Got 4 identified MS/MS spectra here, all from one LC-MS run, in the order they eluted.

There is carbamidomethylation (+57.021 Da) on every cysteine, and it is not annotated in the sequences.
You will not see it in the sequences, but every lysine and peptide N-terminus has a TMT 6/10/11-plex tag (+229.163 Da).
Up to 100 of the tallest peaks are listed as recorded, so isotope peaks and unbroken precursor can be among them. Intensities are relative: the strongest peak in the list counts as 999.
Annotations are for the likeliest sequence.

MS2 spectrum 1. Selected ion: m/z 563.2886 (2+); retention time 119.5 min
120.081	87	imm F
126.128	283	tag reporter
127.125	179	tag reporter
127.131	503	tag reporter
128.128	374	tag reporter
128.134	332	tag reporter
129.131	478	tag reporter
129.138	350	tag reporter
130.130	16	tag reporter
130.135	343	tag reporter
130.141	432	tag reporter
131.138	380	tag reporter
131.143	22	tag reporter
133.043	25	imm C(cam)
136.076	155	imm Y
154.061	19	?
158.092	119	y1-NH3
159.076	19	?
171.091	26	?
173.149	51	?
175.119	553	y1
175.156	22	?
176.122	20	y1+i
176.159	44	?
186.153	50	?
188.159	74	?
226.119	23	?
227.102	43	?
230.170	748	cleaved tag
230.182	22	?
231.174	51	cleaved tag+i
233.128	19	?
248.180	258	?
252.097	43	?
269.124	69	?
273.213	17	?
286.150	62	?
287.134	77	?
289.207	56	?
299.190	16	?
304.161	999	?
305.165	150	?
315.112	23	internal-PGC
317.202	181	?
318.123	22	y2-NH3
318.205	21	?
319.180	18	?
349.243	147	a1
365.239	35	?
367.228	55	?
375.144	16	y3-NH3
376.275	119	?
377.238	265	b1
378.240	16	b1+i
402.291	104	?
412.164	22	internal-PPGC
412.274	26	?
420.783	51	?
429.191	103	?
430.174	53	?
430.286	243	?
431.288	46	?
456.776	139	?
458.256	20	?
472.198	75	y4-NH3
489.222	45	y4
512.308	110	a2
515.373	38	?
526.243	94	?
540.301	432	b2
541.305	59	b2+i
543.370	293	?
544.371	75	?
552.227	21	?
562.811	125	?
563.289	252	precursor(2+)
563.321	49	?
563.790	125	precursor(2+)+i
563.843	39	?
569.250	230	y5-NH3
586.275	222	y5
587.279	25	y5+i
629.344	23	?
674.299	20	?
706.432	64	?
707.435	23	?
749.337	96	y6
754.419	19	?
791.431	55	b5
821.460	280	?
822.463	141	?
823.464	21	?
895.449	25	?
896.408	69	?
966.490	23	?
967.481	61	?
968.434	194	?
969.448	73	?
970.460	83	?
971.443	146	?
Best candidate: FYPPGCR
Confidence: near certain, 99%
Mass error: -1.2 ppm; Cleavages seen: 5 of 6; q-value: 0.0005; Measured neutral mass: 1124.563 Da

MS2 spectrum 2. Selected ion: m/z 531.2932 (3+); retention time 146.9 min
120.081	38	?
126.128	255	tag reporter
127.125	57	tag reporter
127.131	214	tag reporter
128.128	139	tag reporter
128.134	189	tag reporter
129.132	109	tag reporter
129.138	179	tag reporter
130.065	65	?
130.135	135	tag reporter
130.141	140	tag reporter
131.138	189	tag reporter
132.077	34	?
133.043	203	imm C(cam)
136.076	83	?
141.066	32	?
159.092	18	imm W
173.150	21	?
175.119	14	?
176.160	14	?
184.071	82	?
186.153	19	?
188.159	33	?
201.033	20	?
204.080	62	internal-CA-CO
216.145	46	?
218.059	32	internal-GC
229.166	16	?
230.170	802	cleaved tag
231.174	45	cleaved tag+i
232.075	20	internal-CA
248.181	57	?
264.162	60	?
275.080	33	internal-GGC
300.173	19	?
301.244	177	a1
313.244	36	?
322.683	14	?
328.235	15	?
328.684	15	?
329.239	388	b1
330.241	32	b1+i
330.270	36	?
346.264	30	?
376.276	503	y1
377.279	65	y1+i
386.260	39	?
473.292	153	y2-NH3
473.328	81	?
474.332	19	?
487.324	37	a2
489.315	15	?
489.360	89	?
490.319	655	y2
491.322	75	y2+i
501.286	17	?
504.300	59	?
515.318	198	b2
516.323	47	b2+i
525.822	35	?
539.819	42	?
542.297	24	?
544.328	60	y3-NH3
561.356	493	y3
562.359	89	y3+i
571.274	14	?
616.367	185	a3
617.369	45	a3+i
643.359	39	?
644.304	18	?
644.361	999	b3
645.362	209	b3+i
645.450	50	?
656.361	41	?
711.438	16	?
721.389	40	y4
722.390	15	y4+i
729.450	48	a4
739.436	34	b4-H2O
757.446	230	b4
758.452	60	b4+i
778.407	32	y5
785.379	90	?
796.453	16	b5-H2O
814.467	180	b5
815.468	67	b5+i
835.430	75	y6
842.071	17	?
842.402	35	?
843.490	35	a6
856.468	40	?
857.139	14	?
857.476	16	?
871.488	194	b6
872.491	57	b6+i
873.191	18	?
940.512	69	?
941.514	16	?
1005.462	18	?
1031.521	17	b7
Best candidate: VWELGGCANK
Confidence: near certain, 99%
Mass error: -1.0 ppm; Cleavages seen: 9 of 9; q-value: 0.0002; Measured neutral mass: 1590.858 Da

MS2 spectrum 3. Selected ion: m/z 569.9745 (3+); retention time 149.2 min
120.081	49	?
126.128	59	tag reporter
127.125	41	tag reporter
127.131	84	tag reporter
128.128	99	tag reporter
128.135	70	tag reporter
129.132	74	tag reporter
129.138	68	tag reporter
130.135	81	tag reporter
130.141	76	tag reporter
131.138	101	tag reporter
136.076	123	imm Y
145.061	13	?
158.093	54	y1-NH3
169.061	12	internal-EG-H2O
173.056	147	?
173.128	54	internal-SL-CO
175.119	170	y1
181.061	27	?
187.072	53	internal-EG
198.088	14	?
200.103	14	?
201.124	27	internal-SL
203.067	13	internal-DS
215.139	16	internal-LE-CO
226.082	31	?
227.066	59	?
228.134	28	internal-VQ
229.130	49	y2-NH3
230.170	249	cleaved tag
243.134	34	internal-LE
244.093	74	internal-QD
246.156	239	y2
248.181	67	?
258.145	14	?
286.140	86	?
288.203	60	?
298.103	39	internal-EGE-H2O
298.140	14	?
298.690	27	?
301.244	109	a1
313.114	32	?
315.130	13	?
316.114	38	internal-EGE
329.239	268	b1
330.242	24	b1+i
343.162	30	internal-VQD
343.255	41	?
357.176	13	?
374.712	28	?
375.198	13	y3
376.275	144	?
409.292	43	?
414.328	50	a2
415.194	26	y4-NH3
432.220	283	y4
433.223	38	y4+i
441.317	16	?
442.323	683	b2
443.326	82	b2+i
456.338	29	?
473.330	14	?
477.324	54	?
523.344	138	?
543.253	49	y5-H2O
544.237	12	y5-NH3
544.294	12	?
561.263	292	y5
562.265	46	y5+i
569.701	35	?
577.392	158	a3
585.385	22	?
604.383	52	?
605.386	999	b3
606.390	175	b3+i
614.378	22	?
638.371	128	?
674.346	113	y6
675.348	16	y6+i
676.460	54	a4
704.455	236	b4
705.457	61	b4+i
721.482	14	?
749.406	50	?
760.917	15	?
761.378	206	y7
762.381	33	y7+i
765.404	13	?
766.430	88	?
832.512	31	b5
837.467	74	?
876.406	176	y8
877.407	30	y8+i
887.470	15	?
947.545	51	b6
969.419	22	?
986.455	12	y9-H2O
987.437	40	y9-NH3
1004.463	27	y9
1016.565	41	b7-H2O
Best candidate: VLYVQDSLEGEAR
Confidence: near certain, 99%
Mass error: -1.5 ppm; Cleavages seen: 12 of 12; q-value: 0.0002; Measured neutral mass: 1706.902 Da

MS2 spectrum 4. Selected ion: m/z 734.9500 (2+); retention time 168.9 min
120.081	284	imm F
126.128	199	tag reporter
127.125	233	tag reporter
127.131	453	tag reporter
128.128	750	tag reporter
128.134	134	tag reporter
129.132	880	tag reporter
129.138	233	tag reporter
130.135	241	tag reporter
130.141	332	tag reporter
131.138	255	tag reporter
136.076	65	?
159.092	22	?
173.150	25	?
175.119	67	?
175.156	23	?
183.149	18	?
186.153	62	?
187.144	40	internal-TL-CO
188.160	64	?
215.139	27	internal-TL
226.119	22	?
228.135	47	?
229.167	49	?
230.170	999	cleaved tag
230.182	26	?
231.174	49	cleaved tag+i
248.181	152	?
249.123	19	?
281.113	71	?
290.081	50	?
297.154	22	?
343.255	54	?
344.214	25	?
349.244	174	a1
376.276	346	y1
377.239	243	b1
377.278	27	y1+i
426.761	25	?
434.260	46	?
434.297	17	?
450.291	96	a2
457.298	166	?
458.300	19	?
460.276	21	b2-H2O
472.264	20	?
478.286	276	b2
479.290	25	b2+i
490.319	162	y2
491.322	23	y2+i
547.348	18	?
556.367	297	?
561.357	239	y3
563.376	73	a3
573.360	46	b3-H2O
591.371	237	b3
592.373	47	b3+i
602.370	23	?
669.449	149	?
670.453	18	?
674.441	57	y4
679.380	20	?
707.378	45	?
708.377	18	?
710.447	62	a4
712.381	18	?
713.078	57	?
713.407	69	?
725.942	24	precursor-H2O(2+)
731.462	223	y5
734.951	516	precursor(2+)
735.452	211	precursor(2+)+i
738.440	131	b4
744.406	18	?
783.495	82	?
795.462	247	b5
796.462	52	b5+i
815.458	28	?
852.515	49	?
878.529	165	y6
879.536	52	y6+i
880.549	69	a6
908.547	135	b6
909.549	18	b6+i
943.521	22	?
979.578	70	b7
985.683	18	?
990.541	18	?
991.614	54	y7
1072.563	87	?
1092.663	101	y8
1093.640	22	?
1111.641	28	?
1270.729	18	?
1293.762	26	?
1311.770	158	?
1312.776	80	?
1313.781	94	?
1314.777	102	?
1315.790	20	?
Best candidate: FTLFGIANK
Confidence: near certain, 99%
Mass error: -0.1 ppm; Cleavages seen: 8 of 8; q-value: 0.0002; Measured neutral mass: 1467.885 Da

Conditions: Organism(s): Homo sapiens. Conditions of this sample: material: lung tissue; clinical group: never-smoker lung adenocarcinoma without EGFR or ALK alteration; extract: tryptic peptides, high-pH reversed-phase fraction, global proteome; fraction: 13. For digestion, trypsin was used. For these measurements the instrument was Q Exactive and fragmentation was done by HCD.